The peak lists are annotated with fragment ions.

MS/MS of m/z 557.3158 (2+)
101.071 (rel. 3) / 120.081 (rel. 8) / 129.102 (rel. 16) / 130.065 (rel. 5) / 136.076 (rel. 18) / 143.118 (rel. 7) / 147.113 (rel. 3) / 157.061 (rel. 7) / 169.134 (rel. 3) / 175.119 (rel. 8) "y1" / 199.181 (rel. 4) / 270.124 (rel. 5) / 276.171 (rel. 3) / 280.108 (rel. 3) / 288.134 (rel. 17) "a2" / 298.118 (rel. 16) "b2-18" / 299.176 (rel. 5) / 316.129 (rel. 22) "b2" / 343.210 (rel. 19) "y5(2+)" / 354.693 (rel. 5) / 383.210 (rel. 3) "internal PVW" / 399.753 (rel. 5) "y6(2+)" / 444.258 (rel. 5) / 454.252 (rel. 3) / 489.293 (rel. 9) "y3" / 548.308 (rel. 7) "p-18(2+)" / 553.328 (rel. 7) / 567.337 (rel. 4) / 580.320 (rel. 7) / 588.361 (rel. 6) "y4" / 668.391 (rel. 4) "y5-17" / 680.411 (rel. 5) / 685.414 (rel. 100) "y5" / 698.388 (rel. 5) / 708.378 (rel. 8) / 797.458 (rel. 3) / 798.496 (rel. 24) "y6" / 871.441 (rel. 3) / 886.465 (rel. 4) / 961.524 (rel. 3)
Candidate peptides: {"EWLPVWKR": "99%"}
PTMs: none; Molecular formula: C55H80N14O11; Calculated monoisotopic mass: 1112.6131 Da; Error: +3.5 ppm; Intensity explained: 61%; Bond coverage: 5 of 7; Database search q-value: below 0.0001; Neutral mass: 1112.617 Da

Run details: The biological material was derived from Akkermansia muciniphila ATCC BAA-835. Conditions of this sample: strain: MucT (ATCC BAA-835); material: cells; medium: basal medium; treatment: vehicle control; time: 21 h. The peptides result from digestion with trypsin. These are HCD spectra acquired on Orbitrap Exploris 480.